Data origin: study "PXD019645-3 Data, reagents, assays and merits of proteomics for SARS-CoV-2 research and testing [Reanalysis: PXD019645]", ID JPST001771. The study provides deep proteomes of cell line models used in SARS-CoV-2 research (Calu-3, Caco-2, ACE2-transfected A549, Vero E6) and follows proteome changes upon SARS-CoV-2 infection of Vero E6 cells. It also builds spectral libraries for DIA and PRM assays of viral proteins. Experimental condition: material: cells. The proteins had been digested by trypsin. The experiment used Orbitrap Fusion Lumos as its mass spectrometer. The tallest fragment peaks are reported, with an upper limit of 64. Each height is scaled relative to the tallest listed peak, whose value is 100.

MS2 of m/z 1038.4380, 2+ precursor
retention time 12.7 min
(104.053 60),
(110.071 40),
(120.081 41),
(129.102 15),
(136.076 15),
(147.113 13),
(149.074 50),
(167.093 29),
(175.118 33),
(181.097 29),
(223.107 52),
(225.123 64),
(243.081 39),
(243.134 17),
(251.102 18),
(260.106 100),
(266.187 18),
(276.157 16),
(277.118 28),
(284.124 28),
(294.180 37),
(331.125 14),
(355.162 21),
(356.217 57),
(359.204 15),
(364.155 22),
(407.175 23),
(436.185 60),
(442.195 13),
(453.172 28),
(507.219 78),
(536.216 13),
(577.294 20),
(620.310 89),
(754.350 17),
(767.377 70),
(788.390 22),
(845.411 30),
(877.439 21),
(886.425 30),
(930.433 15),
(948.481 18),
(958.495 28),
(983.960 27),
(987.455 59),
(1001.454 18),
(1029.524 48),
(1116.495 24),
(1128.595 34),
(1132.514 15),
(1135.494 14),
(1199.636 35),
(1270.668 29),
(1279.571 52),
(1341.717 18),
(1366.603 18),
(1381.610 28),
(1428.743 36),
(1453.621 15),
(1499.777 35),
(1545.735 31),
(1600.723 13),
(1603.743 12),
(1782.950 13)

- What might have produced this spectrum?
  MQFESSSYEGYFLAC[Carbamidomethyl]EK 99%

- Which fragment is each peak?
  - imm(M), 104.053
- imm(F), 120.081
- y1-H2O, 129.102
- imm(Y), 136.076
- y1, 147.113
- b2-NH3, 243.081
- b2, 260.106
- y2, 276.157
- b3, 407.175
- y3, 436.185
- y4, 507.219
- b4, 536.216
- y5, 620.310
- y6, 767.377
- y7, 930.433
- y8, 987.455
- y9, 1116.495
- y10, 1279.571
- y11, 1366.603
- y12, 1453.621

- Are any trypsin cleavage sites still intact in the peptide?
  The peptide contains none.

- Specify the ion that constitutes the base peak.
  The m/z 260.106 peak is b2, meaning the first 2 residues (MQ), charge 1+.